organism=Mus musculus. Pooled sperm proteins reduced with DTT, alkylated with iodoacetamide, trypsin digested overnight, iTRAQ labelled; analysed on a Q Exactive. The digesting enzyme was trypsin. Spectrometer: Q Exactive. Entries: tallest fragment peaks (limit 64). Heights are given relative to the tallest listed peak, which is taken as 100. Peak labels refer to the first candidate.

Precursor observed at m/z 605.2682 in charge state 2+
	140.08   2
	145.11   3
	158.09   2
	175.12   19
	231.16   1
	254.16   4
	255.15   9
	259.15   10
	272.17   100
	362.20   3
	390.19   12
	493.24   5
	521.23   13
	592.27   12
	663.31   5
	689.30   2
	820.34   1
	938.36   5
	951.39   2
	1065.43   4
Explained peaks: 272.17 y2; 175.12 y1; 521.23 b3; 390.19 b2; 592.27 b4; 259.15 b1; 255.15 y2-17; 493.24 a3; 938.36 b7; 663.31 b5; 254.16 y2-18; 362.20 a2; 145.11 whole tag; 158.09 y1-17; 689.30 y6; 951.39 y8; 231.16 a1; 820.34 y7
Proposed peptides:
1) [+144.1021]-NMMAAC[+57.0215]DPR: confident, 99%
Chemical formula: C44[13C]3H80N15[15N]O15S3
Monoisotopic mass: 1208.5222 Da
Mass error: -0.3 ppm
Cleavages seen: 7 of 8
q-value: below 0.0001